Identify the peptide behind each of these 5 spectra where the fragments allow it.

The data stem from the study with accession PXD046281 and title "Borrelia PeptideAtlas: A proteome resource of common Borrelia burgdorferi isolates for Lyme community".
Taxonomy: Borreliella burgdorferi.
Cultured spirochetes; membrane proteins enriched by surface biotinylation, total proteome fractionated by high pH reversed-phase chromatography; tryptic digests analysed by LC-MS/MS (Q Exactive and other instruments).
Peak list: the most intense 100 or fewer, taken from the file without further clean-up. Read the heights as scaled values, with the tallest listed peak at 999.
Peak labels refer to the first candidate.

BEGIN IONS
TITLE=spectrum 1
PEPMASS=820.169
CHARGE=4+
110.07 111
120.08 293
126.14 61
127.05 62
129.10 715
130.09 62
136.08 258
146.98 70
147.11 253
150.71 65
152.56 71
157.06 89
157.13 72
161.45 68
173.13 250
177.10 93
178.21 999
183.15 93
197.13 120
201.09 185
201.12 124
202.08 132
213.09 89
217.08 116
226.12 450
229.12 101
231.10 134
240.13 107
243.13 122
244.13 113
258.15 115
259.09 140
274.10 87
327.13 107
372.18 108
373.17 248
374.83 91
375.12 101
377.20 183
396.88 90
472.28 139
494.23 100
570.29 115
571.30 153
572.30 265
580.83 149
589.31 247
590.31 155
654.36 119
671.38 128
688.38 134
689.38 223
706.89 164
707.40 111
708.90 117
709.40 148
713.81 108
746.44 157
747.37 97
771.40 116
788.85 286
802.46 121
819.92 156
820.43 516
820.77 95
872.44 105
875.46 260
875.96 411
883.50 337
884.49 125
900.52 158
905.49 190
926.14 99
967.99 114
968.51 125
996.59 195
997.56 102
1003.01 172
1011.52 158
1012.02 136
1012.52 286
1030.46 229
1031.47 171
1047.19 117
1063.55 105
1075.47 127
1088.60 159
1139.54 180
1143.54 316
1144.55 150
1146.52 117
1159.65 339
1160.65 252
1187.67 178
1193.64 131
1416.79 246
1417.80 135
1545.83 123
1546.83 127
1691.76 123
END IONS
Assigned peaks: [(147.11, "y1 +K"), (377.20, "y3 +TE"), (746.44, "y6 +QIK"), (883.50, "y7 +H"), (996.59, "y8 +I"), (1159.65, "y9 +Y"), (1416.79, "y12 +GSI"), (708.90, "y12++"), (1545.83, "y13 +E"), (875.46, "y15++ +GF"), (967.99, "y17++ +NA"), (1011.52, "y18++ +S"), (1012.52, "y26+++"), (243.13, "b2 +(ac)-SL"), (372.18, "b3 +E"), (1030.46, "b8"), (1143.54, "b9 +I"), (129.10, "y1-H2O"), (130.09, "y1-NH3"), (258.15, "y2-H2O"), (671.38, "y11-H2O++"), (1003.01, "y18-NH3++"), (274.10, "internal EGS"), (472.28, "internal IKTE"), (110.07, "H immonium"), (120.08, "F immonium"), (136.08, "Y immonium"), (709.40, "y12++ iso1"), (875.96, "y15++ iso1"), (884.49, "y7 iso1"), (1012.02, "y18++ iso1"), (1031.47, "b8 iso1"), (1144.55, "b9 iso1"), (1160.65, "y9 iso1"), (1417.80, "y12 iso1"), (1546.83, "y13 iso1")]
Best match: (ac)-SLEEPM(ox)RQ(deam)IISNAGFEGSIYIHQIKTEK
Certainty: likely, 65%
Competing matches: (ac)-SLEEPM(ox)RQIISNAGFEGSIYIHQIKTEK at M+1, unlikely, 25%
Either deamidation, or the instrument picked a heavier isotope.

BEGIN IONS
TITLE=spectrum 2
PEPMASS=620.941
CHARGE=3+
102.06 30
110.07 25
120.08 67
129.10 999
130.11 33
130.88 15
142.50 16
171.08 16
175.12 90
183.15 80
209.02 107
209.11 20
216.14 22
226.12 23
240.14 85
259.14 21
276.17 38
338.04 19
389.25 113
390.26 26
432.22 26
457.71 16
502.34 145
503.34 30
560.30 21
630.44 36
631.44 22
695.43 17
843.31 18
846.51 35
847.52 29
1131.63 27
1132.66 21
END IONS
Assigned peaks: none made
Best match: no confident match

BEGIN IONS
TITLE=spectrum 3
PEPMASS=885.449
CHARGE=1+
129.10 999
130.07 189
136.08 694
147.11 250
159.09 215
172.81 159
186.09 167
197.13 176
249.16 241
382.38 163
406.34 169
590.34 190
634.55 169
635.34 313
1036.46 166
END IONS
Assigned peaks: none made
Best match: unknown

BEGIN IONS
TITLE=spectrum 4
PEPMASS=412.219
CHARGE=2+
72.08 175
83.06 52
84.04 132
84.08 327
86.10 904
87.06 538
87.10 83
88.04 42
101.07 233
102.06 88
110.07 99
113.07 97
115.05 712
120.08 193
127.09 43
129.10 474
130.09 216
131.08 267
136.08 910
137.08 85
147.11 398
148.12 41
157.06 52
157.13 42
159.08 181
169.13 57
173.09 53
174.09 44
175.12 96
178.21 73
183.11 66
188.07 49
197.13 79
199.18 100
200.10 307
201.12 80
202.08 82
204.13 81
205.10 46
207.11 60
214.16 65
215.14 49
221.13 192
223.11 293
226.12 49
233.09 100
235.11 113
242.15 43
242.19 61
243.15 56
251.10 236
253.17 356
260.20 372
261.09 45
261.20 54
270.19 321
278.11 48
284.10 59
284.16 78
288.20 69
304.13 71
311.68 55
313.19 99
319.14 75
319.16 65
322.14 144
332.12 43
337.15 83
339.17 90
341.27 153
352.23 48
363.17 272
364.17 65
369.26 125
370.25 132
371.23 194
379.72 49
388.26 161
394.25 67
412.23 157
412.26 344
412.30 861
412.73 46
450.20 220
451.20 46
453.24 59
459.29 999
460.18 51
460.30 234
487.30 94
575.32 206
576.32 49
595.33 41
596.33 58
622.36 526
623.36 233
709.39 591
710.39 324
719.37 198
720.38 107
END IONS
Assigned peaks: [(147.11, "y1 +K"), (260.20, "y2 +I"), (388.26, "y3 +Q"), (459.29, "y4 +A"), (622.36, "y5 +Y"), (311.68, "y5++"), (709.39, "y6 +S"), (129.10, "y1-H2O"), (130.09, "y1-NH3"), (242.19, "y2-H2O"), (370.25, "y3-H2O"), (371.23, "y3-NH3"), (173.09, "a2"), (304.13, "internal SYA-H2O"), (313.19, "internal AQI"), (322.14, "internal SYA"), (363.17, "internal YAQ"), (450.20, "internal SYAQ"), (84.04, "Q-NH3 immonium"), (84.08, "K-NH3 immonium"), (86.10, "L/I immonium"), (101.07, "Q immonium"), (136.08, "Y immonium"), (87.10, "L/I immonium iso1"), (137.08, "Y immonium iso1"), (148.12, "y1 iso1"), (261.20, "y2 iso1"), (364.17, "internal YAQ iso1"), (451.20, "internal SYAQ iso1"), (460.30, "y4 iso1"), (623.36, "y5 iso1"), (710.39, "y6 iso1")]
Best match: (ac)-ASYAQIK at M+1
Certainty: probable, 90%
Modified residues: acetylation on the N-terminus
Theoretical neutral mass: 821.4283 Da

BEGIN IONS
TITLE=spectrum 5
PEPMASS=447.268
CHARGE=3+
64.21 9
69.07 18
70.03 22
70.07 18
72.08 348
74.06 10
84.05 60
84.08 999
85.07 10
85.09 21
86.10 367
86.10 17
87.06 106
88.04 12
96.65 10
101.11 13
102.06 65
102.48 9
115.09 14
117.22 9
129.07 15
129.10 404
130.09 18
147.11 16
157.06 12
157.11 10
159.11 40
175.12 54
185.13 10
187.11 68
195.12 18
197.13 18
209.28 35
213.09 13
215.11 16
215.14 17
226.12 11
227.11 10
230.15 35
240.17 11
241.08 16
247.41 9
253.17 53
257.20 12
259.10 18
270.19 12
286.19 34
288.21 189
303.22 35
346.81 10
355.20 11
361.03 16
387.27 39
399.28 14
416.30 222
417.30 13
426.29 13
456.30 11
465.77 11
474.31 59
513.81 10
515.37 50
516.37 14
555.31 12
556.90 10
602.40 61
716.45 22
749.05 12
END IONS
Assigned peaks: [(175.12, "y1 +R"), (288.21, "y2 +L"), (387.27, "y3 +V"), (474.31, "y4 +S"), (602.40, "y5 +K"), (157.11, "y1-H2O"), (270.19, "y2-H2O"), (456.30, "y4-H2O"), (74.06, "a1"), (72.08, "V immonium"), (84.08, "K-NH3 immonium"), (86.10, "L/I immonium"), (101.11, "K immonium"), (85.09, "K-NH3 immonium iso1")]
Best match: TVFKN(deam)FKSVLR
Certainty: possible, 50%
Competing matches: TVFKNFKSVLR at M+1, possible, 50%
Either deamidation, or the instrument picked a heavier isotope.